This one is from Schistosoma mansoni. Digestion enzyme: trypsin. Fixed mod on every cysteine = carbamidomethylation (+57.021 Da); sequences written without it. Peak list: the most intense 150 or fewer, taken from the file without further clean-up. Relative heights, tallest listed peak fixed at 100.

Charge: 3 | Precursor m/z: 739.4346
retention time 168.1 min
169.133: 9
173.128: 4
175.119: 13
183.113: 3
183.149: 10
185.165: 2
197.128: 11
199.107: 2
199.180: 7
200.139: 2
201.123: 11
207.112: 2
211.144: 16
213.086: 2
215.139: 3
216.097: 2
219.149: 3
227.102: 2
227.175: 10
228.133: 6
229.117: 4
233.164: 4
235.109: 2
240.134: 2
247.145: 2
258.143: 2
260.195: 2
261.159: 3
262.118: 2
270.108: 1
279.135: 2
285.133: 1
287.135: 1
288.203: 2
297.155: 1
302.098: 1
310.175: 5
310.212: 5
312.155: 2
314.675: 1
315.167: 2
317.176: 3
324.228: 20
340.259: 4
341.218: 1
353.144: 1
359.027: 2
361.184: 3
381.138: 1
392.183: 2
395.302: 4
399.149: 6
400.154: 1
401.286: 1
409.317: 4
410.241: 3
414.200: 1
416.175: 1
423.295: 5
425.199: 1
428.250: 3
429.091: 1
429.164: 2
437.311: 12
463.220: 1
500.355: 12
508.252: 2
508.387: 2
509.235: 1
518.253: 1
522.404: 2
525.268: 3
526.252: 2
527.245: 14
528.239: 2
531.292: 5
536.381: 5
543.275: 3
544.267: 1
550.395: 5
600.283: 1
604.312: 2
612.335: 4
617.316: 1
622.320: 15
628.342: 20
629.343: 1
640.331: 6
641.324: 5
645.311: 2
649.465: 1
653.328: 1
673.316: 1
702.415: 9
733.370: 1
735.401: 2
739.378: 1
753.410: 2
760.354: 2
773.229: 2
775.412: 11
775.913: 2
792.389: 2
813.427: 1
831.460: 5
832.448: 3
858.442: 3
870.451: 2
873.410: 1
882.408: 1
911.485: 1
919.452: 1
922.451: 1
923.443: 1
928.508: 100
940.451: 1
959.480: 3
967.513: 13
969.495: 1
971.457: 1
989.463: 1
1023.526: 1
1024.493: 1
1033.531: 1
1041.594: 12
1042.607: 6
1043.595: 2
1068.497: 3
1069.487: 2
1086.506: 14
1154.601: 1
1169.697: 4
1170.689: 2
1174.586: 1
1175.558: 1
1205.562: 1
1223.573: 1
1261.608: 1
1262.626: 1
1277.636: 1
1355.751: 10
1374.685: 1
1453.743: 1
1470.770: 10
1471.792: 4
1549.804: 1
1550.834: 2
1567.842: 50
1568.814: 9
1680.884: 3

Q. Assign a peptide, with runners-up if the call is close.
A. VPLLLLPN[Deamidated]GEKLPESDVIIR
Estimated probability: 95%
Runners-up: none found

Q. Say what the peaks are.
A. 169.133 a2, 175.119 y1, 183.149 internal PL-CO, 197.128 b2, 199.107 internal PE-CO, 199.180 internal LL-CO, 211.144 internal PL, 213.086 internal PN[Deamidated], 227.102 internal PE, 227.175 internal LL, 240.134 internal EK-H2O, 258.143 internal EK, 270.108 internal PN[Deamidated]G, 288.203 y2, 297.155 internal GEK-H2O, 302.098 internal N[Deamidated]GE, 310.212 b3, 315.167 internal GEK, 324.228 internal PLL, 340.259 internal LLL, 395.302 a4, 399.149 internal PN[Deamidated]GE, 400.154 internal PN[Deamidated]GE iso1, 401.286 y3, 423.295 b4, 428.250 internal GEKL, 429.164 internal PESD, 437.311 internal PLLL, 500.355 y4, 508.387 a5, 527.245 internal PN[Deamidated]GEK, 536.381 b5, 550.395 internal PLLLL, 640.331 internal PN[Deamidated]GEKL, 649.465 b6, 702.415 y6, 775.412 y14-H2O^2+, 775.913 y14-H2O^2+ iso1, 831.460 y7, 832.448 y15-NH3^2+, 911.485 y8-NH3, 928.508 y8, 1041.594 y9, 1169.697 y10, 1355.751 y12, 1453.743 y13-NH3, 1470.770 y13, 1567.842 y14

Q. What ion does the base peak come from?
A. m/z 928.508: y8, the last 8 residues (PESDVIIR), charge 1+.